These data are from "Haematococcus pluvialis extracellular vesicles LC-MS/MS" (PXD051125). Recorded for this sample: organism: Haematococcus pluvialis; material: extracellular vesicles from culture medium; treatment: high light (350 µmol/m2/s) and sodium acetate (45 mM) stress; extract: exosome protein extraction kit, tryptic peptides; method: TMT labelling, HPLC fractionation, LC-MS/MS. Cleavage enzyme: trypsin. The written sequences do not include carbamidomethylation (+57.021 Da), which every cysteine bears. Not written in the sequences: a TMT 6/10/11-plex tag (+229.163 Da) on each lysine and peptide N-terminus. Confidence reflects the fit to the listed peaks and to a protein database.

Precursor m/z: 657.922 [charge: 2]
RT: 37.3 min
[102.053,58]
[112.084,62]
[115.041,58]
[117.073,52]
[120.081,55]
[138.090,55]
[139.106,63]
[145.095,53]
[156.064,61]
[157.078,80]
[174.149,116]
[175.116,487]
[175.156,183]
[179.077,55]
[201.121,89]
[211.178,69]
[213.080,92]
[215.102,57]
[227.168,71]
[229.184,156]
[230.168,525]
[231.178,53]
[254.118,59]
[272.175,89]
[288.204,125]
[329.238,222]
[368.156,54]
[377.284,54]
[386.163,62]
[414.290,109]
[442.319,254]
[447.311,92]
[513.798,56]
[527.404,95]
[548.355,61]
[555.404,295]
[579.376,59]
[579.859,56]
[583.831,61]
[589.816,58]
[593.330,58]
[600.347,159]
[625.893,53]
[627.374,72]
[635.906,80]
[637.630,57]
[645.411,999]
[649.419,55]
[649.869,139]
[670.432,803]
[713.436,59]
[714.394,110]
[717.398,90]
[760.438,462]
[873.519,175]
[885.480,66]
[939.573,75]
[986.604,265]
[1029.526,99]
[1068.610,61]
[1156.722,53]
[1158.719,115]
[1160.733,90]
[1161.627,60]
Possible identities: {"VLIDPTAK": "almost certain"}
Modifications: only the fixed ones; Chemical formula: C55[13C]8H109N11[15N]2O16; Calculated monoisotopic mass: 1313.8324 Da; Cleavages seen: 7 of 7; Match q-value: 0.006; Measured neutral mass: 1313.829 Da
Fragment ions:
645.411: y4
670.432: b4
230.168: intact tag
760.438: y5
555.404: b3
986.604: y7
442.319: b2
329.238: b1
873.519: y6
527.404: a3
447.311: y2
939.573: b7
548.355: y3